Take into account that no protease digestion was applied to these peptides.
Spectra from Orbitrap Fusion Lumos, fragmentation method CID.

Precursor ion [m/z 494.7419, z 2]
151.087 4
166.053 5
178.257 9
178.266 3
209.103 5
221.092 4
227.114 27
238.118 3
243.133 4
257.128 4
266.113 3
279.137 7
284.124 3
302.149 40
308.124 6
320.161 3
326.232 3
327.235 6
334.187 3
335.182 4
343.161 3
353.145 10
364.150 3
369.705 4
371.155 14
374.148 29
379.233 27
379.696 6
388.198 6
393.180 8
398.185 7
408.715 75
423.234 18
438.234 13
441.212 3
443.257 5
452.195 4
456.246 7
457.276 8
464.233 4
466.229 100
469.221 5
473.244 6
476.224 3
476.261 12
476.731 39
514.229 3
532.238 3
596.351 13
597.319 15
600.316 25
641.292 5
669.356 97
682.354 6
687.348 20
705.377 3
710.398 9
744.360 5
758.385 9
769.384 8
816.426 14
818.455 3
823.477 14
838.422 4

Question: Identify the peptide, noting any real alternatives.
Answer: ETASILM[+15.9949]HA, probability 99%

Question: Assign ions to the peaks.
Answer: 209.103: y2-18, 227.114: y2, 284.124: b3-18, 371.155: b4-18, 374.148: y3, 379.696: y7^2+, 423.234: y4-64, 441.212: b8-18^2+, 469.221: y4-18, 597.319: b6-18, 600.316: y5, 687.348: y6, 744.360: b7-18, 758.385: y7